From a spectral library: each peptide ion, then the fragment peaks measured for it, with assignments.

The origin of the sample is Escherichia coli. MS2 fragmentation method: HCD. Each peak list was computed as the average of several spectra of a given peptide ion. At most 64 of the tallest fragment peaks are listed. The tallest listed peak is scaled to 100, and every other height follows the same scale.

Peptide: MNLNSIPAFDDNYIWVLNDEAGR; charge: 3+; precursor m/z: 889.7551
```
{1335.67, 6} = y11
{1172.61, 27} = y10
{1078.50, 6}
{1059.52, 100} = y9
{1042.50, 6} = y9-NH3
{987.49, 12}
{919.39, 6}
{873.44, 52} = y8
{823.32, 23}
{806.30, 8}
{795.33, 10}
{774.38, 74} = y7
{757.35, 6} = y7-NH3
{673.34, 12} = b6
{661.29, 42} = y6
{660.26, 16} = internal PAFDDN
{656.31, 10} = b6-NH3
{655.33, 9} = b6-H2O
{644.26, 7} = y6-NH3
{643.23, 9}
{638.30, 8}
{560.25, 7} = b5
{547.25, 11} = y5
{546.22, 16} = internal PAFDD
{542.24, 7} = b5-H2O
{541.28, 6}
{473.22, 5} = b4
{432.22, 23} = y4
{431.19, 15} = internal PAFD
{428.20, 6}
{359.17, 10} = b3
{316.17, 6} = internal PAF
{303.18, 15} = y3
{297.16, 9}
{286.15, 8} = y3-NH3
{258.16, 11}
{246.09, 23} = b2
{243.13, 6}
{242.15, 9}
{232.14, 9} = y2
{229.12, 12}
{217.14, 7}
{215.14, 9}
{213.16, 5} = internal VL
{211.14, 8} = internal IP
{201.12, 10} = internal SI
{200.14, 6}
{199.18, 5}
{197.13, 7}
{185.17, 6} = internal VL-CO
{185.13, 7}
{183.15, 7} = internal IP-CO
{183.11, 5} = internal SI-H2O
{175.12, 20} = y1
{169.10, 15} = internal PA
{159.09, 53} = immonium W
{147.11, 16}
{141.10, 11} = internal PA-CO
{136.08, 60} = immonium Y
{130.09, 9}
{130.07, 11}
{129.10, 19}
{120.08, 37} = immonium F
{104.05, 13} = immonium M
```
Confidence: very strong